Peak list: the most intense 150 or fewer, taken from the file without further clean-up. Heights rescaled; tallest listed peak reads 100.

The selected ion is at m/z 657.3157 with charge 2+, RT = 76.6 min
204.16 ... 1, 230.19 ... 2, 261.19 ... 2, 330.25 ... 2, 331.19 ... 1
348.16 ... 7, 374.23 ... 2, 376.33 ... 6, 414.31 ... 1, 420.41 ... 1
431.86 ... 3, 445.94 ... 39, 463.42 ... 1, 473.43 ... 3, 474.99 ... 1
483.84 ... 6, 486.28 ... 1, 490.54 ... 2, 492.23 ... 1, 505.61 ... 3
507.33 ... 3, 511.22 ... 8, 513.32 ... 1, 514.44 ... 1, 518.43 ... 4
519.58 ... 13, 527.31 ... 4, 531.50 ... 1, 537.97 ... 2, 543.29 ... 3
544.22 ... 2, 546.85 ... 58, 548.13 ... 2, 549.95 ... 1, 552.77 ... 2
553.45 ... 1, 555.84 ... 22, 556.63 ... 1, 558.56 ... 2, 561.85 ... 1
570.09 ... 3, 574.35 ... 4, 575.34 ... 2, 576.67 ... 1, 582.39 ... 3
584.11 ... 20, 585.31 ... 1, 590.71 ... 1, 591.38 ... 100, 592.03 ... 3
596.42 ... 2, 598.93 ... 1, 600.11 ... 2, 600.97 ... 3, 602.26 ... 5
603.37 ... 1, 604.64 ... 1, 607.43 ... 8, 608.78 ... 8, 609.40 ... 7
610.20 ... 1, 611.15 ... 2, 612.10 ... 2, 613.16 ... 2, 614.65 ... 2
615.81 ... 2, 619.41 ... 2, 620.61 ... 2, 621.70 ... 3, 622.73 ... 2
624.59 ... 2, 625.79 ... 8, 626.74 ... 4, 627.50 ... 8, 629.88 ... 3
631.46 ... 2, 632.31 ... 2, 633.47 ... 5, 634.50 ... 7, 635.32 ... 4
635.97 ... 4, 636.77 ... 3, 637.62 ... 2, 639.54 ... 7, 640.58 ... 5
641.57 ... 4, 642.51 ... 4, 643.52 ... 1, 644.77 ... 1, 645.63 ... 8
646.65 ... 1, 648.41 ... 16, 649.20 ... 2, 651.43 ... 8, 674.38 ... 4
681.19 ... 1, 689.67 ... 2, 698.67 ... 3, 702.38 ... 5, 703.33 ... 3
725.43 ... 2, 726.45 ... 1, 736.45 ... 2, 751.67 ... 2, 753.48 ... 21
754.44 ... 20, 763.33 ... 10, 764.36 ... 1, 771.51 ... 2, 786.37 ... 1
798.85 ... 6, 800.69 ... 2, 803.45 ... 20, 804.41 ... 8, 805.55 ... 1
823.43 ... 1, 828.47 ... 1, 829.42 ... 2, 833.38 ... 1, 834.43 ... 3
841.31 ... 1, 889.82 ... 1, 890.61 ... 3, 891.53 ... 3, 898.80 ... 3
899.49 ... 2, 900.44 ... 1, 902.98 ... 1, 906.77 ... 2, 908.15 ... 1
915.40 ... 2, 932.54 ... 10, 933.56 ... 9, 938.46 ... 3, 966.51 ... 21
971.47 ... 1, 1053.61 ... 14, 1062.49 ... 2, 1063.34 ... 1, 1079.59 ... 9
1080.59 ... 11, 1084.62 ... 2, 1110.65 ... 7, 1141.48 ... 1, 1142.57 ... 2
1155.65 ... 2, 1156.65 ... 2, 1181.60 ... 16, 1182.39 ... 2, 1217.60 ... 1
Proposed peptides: {"(+229.16)-IAEMEYSGAN": "99%"}
PTMs: a TMT 6/10/11-plex tag on the N-terminus | Chemical formula: C53[13C]4H89N12[15N]O20S | Calculated monoisotopic mass: 1312.6172 Da | Precursor mass error: -0.3 ppm | Intensity explained: 16% | Cleavages seen: 7 of 9 | Observed mass: 1312.617 Da | Order taken from the database: I1-E3
Assigned peaks: b6 at 966.51; b5 at 803.45; b9 at 1181.60; precursor-H2O++ at 648.41; b7 at 1053.61; y5 at 511.22; b5 iso1 at 804.41; y4 at 348.16; b8 at 1110.65; b4 at 674.38; b3 at 543.29

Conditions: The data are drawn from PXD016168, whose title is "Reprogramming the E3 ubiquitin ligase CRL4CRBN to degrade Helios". Source species: Homo sapiens. Recorded for this sample: run type: fraction series; strain: Jurkat; material: cells; health: T-cell acute lymphoblastic leukemia cell line; time: 4 hours; tmt channels: vehicle (DMSO) x3, ALV1 1 µM, ALV2 1 µM; fraction: 22. Digestion protease: trypsin. Which instrument and fragmentation? Orbitrap Fusion Lumos and CID. Fragment m/z values are accurate only to about 0.5.